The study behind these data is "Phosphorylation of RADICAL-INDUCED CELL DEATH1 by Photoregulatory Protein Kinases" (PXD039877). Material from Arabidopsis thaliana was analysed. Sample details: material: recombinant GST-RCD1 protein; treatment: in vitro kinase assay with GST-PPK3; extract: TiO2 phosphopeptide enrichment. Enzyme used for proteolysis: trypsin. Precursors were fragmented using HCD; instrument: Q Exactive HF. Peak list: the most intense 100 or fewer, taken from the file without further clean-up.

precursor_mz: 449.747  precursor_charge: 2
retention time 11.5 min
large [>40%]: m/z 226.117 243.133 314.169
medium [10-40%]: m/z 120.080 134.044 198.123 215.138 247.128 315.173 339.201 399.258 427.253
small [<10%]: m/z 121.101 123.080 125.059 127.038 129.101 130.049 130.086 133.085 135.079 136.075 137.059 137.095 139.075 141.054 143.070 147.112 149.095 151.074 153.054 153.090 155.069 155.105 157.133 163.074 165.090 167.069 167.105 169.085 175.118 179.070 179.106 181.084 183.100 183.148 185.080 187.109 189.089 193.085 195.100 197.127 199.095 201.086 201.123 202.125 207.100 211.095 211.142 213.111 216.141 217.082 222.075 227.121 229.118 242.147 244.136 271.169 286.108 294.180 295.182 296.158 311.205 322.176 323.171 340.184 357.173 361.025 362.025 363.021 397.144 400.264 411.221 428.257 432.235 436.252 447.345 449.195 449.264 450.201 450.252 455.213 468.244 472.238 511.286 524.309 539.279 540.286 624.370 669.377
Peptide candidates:
* IEAIPQID [firm, 98%]
Modifications: none | Calculated monoisotopic mass: 897.4807 Da | Intensity explained: 69% | Bond coverage: 6 of 7 | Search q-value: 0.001 | Protein match: Glutathione S-transferase class-mu 26 kDa isozyme (P08515) | Organism: Schistosoma japonicum | Specificity: one end was not made by the enzyme | Order taken from the database: I1-E2
Assigned peaks:
b3: 314.17
internal PQ: 226.12
b2: 243.13
b4: 427.25
a4: 399.26
a2: 215.14
b3 M+1: 315.17
internal IPQ: 339.20
y1: 134.04
y2: 247.13
internal PQ-CO: 198.12
internal EAIP: 411.22
b2 M+1: 244.14
internal PQ M+1: 227.12
b4 M+1: 428.26
y4: 472.24
internal EA: 201.09
a4 M+1: 400.26
internal IP-CO: 183.15
y4-NH3: 455.21
internal IP: 211.14
b3-H2O: 296.16
y3-H2O: 357.17
b5: 524.31
internal QI: 242.15
y2-H2O: 229.12
a2 M+1: 216.14